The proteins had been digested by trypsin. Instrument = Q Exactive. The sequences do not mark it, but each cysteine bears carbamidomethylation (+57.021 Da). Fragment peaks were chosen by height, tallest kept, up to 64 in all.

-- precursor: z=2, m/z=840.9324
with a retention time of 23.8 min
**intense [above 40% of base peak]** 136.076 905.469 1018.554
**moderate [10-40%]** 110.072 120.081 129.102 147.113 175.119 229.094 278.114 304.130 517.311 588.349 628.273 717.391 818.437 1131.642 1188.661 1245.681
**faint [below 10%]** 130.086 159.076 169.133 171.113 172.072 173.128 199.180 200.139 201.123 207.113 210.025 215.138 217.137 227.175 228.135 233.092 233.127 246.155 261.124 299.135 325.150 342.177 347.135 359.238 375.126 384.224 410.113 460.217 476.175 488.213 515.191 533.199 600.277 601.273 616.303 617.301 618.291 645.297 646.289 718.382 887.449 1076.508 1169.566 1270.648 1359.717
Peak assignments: 175.119 y1, 246.155 y2, 359.238 y3, 517.311 y5, 588.349 y6, 717.391 y7, 818.437 y8, 905.469 y9, 1018.554 y10, 1131.642 y11, 1188.661 y12, 1245.681 y13, 1359.717 y14, 159.076 b2, 887.449 y9-H2O, 304.130 b3-H2O, 476.175 b5-NH3, 533.199 b6-NH3, 645.297 b7-H2O, 646.289 b7-NH3, 171.113 int GL, 172.072 int NG, 173.128 int LS-CO, 199.180 int LL-CO, 201.123 int LS, 215.138 int TL, 227.175 int LL, 228.135 int GGL, 229.094 int NGG, 278.114 int YN, 342.177 int NGGL, 136.076 imm(Y)
Sequence: GTYNGGLLSTEAGTLAR (probable)
Modified residues: none
Elemental formula: C71H117N21O26
Calculated mass: 1679.8479 Da
Precursor error: +1.4 ppm
Matched intensity: 70%
Cleavages seen: 14 of 16
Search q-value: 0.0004
Measured neutral mass: 1679.850 Da
Stretches of unproven order: G1-T2, G13-T14